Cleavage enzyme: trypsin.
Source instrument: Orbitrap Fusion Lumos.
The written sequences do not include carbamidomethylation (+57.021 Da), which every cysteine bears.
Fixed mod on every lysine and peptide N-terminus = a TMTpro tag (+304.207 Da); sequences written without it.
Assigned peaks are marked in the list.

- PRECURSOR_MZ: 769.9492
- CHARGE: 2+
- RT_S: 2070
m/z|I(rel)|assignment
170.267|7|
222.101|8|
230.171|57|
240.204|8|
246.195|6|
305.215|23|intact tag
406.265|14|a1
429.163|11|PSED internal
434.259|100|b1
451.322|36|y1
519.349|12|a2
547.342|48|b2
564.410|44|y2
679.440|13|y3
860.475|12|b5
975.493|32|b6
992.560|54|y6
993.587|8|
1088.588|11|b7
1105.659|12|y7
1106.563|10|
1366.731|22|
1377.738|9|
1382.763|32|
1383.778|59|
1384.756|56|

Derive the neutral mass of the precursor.
By the relation M = (m/z − 1.00728) × 2, M is 1537.884 Da.

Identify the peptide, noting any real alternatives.
ELPSEDLK (highly likely, 90%)

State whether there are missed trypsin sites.
No, none.